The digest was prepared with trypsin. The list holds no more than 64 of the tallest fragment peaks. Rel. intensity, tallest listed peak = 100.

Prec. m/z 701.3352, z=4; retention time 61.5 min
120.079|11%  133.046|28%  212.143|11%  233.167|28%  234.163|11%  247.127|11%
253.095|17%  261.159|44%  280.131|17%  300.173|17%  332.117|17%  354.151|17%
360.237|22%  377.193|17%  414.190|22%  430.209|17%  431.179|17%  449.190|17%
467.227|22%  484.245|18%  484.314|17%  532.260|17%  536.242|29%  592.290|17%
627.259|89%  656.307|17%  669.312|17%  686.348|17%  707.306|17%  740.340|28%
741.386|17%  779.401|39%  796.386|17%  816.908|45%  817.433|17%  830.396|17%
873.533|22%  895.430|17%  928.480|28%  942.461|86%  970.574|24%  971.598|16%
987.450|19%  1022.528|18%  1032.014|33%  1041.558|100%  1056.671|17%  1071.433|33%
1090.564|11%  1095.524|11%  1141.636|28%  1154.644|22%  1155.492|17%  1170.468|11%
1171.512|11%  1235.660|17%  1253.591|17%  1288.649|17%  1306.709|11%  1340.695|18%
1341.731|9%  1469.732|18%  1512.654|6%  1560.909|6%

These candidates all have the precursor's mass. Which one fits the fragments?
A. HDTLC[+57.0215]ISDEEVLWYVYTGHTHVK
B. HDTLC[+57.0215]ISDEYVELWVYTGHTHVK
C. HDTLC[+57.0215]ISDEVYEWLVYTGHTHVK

HDTLC[+57.0215]ISDEVYEWLVYTGHTHVK, listed as C. How many b and y ions does each candidate match? 10 for A, 12 for B and 14 for C.

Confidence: 99%
Assignments: b(2) = 253.095 | b(7)++ = 414.190 | int(SDEV) = 431.179 | b(4) = 467.227 | b(5) = 627.259 | b(6) = 740.340 | y(7) = 779.401 | y(13)++ = 816.908 | y(8) = 942.461 | y(17)++ = 1032.014 | y(9) = 1041.558 | b(9) = 1071.433 | y(10) = 1154.644 | y(11) = 1340.695 | y(12) = 1469.732